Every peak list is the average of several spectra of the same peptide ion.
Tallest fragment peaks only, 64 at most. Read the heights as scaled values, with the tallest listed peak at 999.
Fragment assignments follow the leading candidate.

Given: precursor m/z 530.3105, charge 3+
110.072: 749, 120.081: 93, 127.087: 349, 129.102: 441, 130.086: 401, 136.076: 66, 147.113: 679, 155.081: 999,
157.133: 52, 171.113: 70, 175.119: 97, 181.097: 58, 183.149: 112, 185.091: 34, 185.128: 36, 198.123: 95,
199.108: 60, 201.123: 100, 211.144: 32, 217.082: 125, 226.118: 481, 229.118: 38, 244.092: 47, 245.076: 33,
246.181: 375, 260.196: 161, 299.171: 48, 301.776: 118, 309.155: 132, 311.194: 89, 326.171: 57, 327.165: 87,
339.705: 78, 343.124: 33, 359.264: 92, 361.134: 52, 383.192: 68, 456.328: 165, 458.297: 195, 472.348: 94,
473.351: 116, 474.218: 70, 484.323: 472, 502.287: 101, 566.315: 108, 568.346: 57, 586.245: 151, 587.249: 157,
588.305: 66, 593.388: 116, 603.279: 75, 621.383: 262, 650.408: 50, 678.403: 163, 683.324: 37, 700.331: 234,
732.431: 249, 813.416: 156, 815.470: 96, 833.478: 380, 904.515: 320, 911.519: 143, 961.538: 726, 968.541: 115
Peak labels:
y1 +K 147.113
y2 +L 260.196
y4 +PT 458.297
y8 911.519
y9 +G 968.541
b4 484.323
b5 +H 621.383
b5++ 311.194
b6 +G 678.403
b6++ 339.705
b9++ +PLD 502.287
b10++ +Q 566.315
y1-H2O 129.102
y1-NH3 130.086
y5-H2O 568.346
b2-NH3++ 127.087
a4 456.328
a5 593.388
a6 650.408
internal QPT-H2O 309.155
internal PLD 326.171
internal QPT 327.165
internal GPLD 383.192
Imm-H 110.072
Peptide matches:
  RITLHGPLDQPTLK, very strong
Modifications: none
Molecular formula: C71H121N21O20
Calculated mass: 1587.9097 Da
Protein: Erythronate-4-phosphate dehydrogenase (pdxB, P05459)
Location: 297-310
Species: Escherichia coli
Residues the ladder does not order: R1-L4, P7-D9, P11-T12

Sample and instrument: Species: Escherichia coli. MS/MS fragmentation: HCD.